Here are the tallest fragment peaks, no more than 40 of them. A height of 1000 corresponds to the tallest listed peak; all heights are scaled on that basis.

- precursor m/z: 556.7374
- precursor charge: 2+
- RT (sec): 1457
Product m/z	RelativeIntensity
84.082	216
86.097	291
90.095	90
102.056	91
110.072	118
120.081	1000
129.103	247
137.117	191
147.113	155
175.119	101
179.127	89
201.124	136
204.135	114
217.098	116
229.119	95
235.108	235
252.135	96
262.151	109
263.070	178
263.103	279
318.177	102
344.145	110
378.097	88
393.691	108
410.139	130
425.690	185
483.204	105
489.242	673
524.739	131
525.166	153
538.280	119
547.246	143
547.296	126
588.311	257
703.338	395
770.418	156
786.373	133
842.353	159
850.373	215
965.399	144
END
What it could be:
  FDM[+15.9949]DVGNNGK, 99%
Modifications: oxidation on M3 | Chemical formula: C45H69N13O18S | Calculated monoisotopic mass: 1111.4604 Da | Matched intensity: 69% | Backbone bonds with an ion: 8 of 9 | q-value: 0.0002 | Measured neutral mass: 1111.460 Da | Order not shown by the fragments: G6-N7
Fragment matches: imm. K-NH3 84.082, imm. F 120.081, y1-H2O 129.103, y1 147.113, y2 204.135, a2 235.108, int DM[+15.9949] 263.070, b2 263.103, y3 318.177, int DM[+15.9949]D 378.097, y8-CH4SO 2+ 393.691, b3 410.139, y8 2+ 425.690, y9 2+ 483.204, y5 489.242, precursor-CH4SO 2+ 524.739, b4 525.166, y6 588.311, y7 703.338, y8-CH4SO 786.373, y8 850.373, y9 965.399

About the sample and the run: Organism: Drosophila melanogaster. Sample details: strain: S2R+; material: cells; silac mix: Hakai knockdown (heavy) vs lacZ control knockdown (light), forward. The digesting enzyme was trypsin. Acquired on Q Exactive Plus with HCD.